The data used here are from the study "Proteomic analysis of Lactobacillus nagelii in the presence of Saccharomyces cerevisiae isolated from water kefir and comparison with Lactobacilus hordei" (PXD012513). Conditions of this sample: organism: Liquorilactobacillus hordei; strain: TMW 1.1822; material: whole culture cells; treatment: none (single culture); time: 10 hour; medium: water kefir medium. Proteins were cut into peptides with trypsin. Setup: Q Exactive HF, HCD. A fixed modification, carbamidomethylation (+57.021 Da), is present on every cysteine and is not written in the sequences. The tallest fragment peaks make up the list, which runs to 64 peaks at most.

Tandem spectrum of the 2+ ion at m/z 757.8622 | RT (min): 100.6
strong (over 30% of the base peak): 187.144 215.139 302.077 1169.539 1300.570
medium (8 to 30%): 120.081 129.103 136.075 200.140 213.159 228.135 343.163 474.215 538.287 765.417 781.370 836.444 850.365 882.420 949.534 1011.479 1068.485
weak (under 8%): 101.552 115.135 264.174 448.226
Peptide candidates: {"TIMTGETWFWSR": "90%"}
PTMs: none
Precursor error: +4.9 ppm
Protein match: Phosphoribosyl-AMP cyclohydrolase (hisI, A0A3Q8CYX4)
Neutral mass: 1513.710 Da
Residues the ladder does not order: T1-I2, W8-F9, W10-R12
Peak identities: [(120.081, "imm F"), (187.144, "a2"), (215.139, "b2"), (448.226, "y3"), (781.370, "y5"), (882.420, "y6"), (1011.479, "y7"), (1068.485, "y8"), (1169.539, "y9"), (1300.570, "y10")]